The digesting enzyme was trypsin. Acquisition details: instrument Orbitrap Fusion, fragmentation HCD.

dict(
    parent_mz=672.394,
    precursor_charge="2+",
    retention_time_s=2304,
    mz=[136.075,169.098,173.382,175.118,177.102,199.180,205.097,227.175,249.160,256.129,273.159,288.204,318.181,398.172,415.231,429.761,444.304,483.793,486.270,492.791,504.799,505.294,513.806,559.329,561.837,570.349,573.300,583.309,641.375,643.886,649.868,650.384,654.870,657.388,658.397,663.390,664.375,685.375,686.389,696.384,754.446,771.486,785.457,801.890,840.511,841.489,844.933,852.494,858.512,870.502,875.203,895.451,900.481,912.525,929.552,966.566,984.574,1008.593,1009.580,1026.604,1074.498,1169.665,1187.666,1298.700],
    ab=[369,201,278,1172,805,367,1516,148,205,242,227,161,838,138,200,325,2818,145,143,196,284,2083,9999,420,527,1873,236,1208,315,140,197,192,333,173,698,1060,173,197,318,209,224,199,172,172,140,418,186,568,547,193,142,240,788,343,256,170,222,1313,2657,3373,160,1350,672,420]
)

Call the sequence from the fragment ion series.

At charge 2+, a precursor m/z of 672.394 gives a neutral mass of 1342.773 Da.

The y-ion series, read from the C-terminus, with a start of 19.018 (water plus a proton):
y1 175.118: +156.100 = R
y3 444.304: +269.186 = a gap that fits L/I + R (order open)
y4 559.329: +115.025 = D
y5 658.397: +99.068 = V
y6 771.486: +113.089 = L/I
y7 858.512: +87.026 = S
y8 929.552: +71.040 = A
y9 1026.604: +97.052 = P
Remaining mass between the last y ion and MH+: 317.18 = a gap of unknown composition

b fragments, read from the N-terminus, starting with one proton (1.007):
b2 205.097: +204.090 = a gap that fits F + G (order open)
b3 318.181: +113.084 = L/I
b4 415.231: +97.050 = P
b5 486.270: +71.039 = A
b6 573.300: +87.030 = S
b7 686.389: +113.089 = L/I
b8 785.457: +99.068 = V
b9 900.481: +115.024 = D
b11 1169.665: +269.184 = a gap that fits L/I + R (order open)
Subtract the last b ion from the whole peptide (MH+, less water): 156.11 = R

Together the steps give [gap 204.090]LPASLVD[gap 269.184]R, with each open stretch written as its mass. Mass does not tell L from I, so L stands for either.

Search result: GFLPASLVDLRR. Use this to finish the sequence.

204.090 = GF (calculated 204.090)
269.184 = LR (calculated 269.185)
Total: 1342.772 Da calculated, 1342.773 Da from the precursor.

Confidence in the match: near certain, 99%
Peak annotations: 169.098 is PA internal | 175.118 is y1 | 177.102 is a2 | 205.097 is b2 | 256.129 is PAS internal | 318.181 is b3 | 415.231 is b4 | 429.761 is y7++ | 444.304 is y3 | 486.270 is b5 | 504.799 is y9-H2O++ | 505.294 is y9-NH3++ | 513.806 is y9++ | 559.329 is y4 | 561.837 is y10-NH3++ | 570.349 is y10++ | 573.300 is b6 | 583.309 is PASLVD internal | 641.375 is y5-NH3 | 643.886 is y11++ | 658.397 is y5 | 663.390 is p-H2O++ | 686.389 is b7 | 771.486 is y6 | 785.457 is b8 | 840.511 is y7-H2O | 841.489 is y7-NH3 | 858.512 is y7 | 900.481 is b9 | 912.525 is y8-NH3 | 929.552 is y8 | 1008.593 is y9-H2O | 1009.580 is y9-NH3 | 1026.604 is y9 | 1169.665 is b11